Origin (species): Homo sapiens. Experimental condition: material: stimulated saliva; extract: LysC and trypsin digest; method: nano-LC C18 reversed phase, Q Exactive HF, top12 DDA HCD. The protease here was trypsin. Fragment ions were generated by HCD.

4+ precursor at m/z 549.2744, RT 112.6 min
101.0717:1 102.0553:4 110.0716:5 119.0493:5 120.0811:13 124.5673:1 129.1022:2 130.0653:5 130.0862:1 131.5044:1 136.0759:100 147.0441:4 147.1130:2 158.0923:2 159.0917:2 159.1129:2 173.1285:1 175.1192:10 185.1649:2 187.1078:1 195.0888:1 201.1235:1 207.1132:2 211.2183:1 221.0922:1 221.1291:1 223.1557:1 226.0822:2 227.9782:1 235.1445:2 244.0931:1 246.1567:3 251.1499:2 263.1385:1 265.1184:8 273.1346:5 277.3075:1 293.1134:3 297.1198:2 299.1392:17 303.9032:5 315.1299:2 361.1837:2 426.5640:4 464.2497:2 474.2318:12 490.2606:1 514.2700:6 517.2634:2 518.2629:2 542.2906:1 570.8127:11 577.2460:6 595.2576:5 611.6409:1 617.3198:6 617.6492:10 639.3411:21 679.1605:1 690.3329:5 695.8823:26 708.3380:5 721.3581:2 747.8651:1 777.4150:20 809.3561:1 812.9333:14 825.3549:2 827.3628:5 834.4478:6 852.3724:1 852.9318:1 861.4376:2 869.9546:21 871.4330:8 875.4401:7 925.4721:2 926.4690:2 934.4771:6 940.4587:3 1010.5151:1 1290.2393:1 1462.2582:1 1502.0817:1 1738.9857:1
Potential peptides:
  YYQ(+0.98)NAYLHLRPFYSTTR [probable]
Modifications: deamidation on Q3; Monoisotopic mass: 2193.0643 Da; Precursor error: +1.9 ppm; Share of listed intensity explained: 66%; Organism: Homo sapiens; Measured neutral mass: 2193.068 Da; Order taken from the database: P11-Y13, S14-T16
Peaks accounted for: H immonium at 110.0716, F immonium at 120.0811, Y immonium at 136.0759, y1-NH3 at 158.0923, y1 at 175.1192, int(LH-CO) at 223.1557, int(Q(+0.98)N) at 244.0931, int(LH) at 251.1499, int(YQ(+0.98)-CO) at 265.1184, int(YQ(+0.98)) at 293.1134, a2 at 299.1392, int(Q(+0.98)NA) at 315.1299, y10³⁺ at 426.5640, y4 at 464.2497, y8²⁺ at 514.2700, y13³⁺ at 542.2906, y9²⁺ at 570.8127, y10²⁺ at 639.3411, y11²⁺ at 695.8823, y12²⁺ at 777.4150, y13²⁺ at 812.9333, y14-NH3²⁺ at 861.4376, y14²⁺ at 869.9546, y7 at 871.4330, y15-H2O²⁺ at 925.4721, y15²⁺ at 934.4771, y8-NH3 at 1010.5151